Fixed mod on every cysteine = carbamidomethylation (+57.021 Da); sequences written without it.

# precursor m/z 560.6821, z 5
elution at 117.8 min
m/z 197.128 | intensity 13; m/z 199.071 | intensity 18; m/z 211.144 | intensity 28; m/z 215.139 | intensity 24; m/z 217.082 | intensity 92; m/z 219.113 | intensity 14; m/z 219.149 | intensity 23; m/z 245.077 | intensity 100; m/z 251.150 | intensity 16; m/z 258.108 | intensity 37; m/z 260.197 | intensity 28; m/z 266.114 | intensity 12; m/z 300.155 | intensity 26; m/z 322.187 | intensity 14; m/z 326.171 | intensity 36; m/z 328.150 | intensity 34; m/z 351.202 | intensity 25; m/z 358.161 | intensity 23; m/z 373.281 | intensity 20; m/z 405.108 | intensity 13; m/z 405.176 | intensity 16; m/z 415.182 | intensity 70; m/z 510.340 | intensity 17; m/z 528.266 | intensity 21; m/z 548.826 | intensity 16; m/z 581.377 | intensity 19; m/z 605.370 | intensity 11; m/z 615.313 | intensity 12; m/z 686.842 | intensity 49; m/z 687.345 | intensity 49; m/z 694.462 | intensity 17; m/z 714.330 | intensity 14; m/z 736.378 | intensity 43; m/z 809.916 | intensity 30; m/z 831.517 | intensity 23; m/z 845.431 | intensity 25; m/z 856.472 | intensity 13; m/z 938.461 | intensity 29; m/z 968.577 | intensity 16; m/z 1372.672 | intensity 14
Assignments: {"y2+": 260.20, "y3+": 373.28, "y4+": 510.34, "y5+": 581.38, "y6+": 694.46, "y7+": 831.52, "y8+": 968.58, "y11+": 1372.67, "y11++": 686.84, "y12++": 736.38, "y13++": 809.92, "y14++": 845.43, "y16++": 938.46, "b2+": 245.08, "b3+": 358.16, "b4+": 415.18, "b5+": 528.27, "b7+": 714.33, "a2+": 217.08, "internal PI": 211.14, "internal AF": 219.11, "internal HI": 251.15, "internal DAA": 258.11, "internal ELG": 300.16, "internal HIA": 322.19, "internal PID": 326.17, "internal CED": 405.11, "internal DAAF": 405.18, "internal PIDAAF": 615.31, "y11++ iso1": 687.35}
Call: DELGIEGPIDAAFVCEDHHIAHLIK
P(correct): 99%
Monoisotopic mass: 2798.3698 Da; Matched intensity: 83%; Cleavages seen: 17 of 24

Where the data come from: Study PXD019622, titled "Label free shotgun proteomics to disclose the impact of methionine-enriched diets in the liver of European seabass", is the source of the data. Origin (species): Dicentrarchus labrax. The sample was digested using trypsin. What were the spectra measured on? Q Exactive.